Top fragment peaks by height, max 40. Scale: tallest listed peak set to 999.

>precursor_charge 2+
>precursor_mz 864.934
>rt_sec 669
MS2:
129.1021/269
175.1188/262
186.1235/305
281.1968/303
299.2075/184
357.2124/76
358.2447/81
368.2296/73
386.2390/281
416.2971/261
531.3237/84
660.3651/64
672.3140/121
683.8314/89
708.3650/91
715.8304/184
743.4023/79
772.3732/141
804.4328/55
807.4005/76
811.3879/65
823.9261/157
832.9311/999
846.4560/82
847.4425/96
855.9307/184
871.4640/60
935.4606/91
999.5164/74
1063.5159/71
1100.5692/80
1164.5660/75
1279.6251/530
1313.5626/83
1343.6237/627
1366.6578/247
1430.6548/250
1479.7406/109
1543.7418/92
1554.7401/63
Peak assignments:
mz,ion
175.1188,y(1)
186.1235,b(2)
281.1968,b(3)-H2O
299.2075,b(3)
357.2124,internal DLK
358.2447,a(4)
368.2296,b(4)-H2O
386.2390,b(4)
416.2971,y(3)
531.3237,y(4)
660.3651,y(5)
672.3140,y(10)++
715.8304,y(11)++
772.3732,y(12)++
855.9307,p-H2O++
1313.5626,b(11)
1343.6237,y(10)
1430.6548,y(11)
1543.7418,y(12)
1554.7401,b(13)
Suggested sequence: GKLSYTQQM(diox)EDLKR
ID confidence: 85%
Could also be: none
Formula: C72H121N21O26S; Monoisotopic mass: 1727.8512 Da; Matched intensity: 52%; Backbone bonds with an ion: 7 of 13; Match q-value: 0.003; From protein: Myosin-6 (MYH6, P13533); Residues: 1306-1319; Protein's organism: Homo sapiens

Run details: The sample derives from Homo sapiens. Experimental condition: material: right atrium biopsy; clinical group: mitral valve regurgitation; fraction: 12. For digestion, trypsin was used. MS instrument: Q Exactive | fragmentation: HCD.